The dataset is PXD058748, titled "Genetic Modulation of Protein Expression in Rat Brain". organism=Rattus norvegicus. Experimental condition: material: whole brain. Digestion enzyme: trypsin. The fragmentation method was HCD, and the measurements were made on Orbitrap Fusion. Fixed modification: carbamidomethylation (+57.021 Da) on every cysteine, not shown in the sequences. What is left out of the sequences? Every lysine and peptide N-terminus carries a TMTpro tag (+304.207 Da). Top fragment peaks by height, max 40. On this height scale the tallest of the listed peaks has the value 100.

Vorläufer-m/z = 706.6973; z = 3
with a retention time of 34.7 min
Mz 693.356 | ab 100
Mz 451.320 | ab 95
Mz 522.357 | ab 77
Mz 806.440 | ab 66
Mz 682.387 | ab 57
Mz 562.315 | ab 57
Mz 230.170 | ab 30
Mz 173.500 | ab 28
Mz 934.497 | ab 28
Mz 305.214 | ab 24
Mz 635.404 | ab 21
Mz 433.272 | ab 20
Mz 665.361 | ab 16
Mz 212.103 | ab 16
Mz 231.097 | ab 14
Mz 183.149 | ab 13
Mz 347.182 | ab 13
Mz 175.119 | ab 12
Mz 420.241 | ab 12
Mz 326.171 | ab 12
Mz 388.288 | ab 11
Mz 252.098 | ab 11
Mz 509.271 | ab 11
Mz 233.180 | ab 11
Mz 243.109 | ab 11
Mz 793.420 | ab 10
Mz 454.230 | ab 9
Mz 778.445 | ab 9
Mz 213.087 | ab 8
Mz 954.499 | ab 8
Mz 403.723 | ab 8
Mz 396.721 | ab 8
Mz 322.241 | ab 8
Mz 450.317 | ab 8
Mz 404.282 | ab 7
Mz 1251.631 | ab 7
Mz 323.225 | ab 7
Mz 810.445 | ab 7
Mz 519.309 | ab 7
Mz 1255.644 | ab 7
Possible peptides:
  QEMLQTEGSQCAK (confidence 99%)
Modifications: only the fixed ones
Elemental formula: C75[13C]14H150N20[15N]4O30S2
Theoretical neutral mass: 2117.0742 Da
Source protein: V-type proton ATPase subunit H (Atp6v1h, A0A8I5ZWI2)
Protein's organism: Rattus norvegicus
Fragment assignments: int. TE-H2O at 213.09, int. TE at 231.10, cleaved tag at 305.21, b1 at 433.27, y1 at 451.32, y2 at 522.36, b2 at 562.32, a3 at 665.36, y3 at 682.39, b3 at 693.36, a4 at 778.45, y4-NH3 at 793.42, b4 at 806.44, y4 at 810.45, b5 at 934.50, y6 at 954.50